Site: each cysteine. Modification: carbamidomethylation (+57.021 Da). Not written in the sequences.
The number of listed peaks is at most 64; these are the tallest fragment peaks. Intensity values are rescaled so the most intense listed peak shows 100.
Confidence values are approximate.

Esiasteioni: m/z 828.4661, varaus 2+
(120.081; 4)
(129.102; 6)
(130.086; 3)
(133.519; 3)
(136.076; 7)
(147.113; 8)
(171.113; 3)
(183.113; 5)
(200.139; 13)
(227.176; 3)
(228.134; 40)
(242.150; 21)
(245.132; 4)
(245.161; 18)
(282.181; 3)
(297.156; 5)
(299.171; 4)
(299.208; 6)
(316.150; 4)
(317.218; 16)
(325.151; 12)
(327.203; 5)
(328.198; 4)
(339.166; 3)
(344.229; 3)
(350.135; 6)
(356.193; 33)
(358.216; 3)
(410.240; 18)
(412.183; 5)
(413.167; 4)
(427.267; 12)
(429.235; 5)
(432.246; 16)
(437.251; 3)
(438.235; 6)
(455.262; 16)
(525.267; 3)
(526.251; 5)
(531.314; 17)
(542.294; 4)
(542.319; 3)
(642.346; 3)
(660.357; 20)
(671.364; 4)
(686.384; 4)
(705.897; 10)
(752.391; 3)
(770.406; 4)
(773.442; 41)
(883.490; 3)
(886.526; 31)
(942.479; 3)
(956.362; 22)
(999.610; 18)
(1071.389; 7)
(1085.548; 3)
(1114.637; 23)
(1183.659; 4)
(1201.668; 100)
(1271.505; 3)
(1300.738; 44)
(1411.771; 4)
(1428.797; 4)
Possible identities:
* GGLQVSDLILEVDGIK (99%)
PTMs: none | Formula: C73H126N18O25 | Monoisotopic mass: 1654.9142 Da | Mass error: +2.1 ppm | Explained intensity: 78% | Source protein: Periplasmic serine endoprotease (SMUL_1965, A0AA86ALV4) | Position in protein: 311-326 | Taxon: Sulfurospirillum multivorans | Observed mass: 1654.918 Da | Order not shown by the fragments: G1-L3, G14-I15
Fragment assignments: [(129.102, "y1-H2O+"), (130.086, "y1-NH3+"), (147.113, "y1+"), (171.113, "int(GL)"), (200.139, "a3+"), (227.176, "int(LI)"), (228.134, "b3+"), (242.150, "int(LQ)"), (299.171, "int(GLQ)"), (299.208, "y3-H2O+"), (316.150, "int(SDL)"), (317.218, "y3+"), (328.198, "a4+"), (339.166, "b4-NH3+"), (356.193, "b4+"), (427.267, "a5+"), (429.235, "int(SDLI)"), (432.246, "y4+"), (437.251, "b5-H2O+"), (438.235, "b5-NH3+"), (455.262, "b5+"), (525.267, "b6-NH3+"), (531.314, "y5+"), (542.294, "b6+"), (642.346, "y6-H2O+"), (660.357, "y6+"), (705.897, "y13-H2O++"), (752.391, "b8-H2O+"), (770.406, "b8+"), (773.442, "y7+"), (883.490, "b9+"), (886.526, "y8+"), (999.610, "y9+"), (1114.637, "y10+"), (1183.659, "y11-H2O+"), (1201.668, "y11+"), (1300.738, "y12+"), (1411.771, "y13-NH3+"), (1428.797, "y13+")]

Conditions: The study's record names Sulfurospirillum multivorans and Sulfurospirillum cavolei NBRC 109482. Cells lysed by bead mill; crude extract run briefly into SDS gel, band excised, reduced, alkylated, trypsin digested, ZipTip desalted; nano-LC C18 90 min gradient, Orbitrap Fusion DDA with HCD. Sample conditions: material: cells; extract: crude extract, short SDS gel cleanup. The proteins underwent trypsin digestion. Instrument = Orbitrap Fusion; fragmentation = HCD.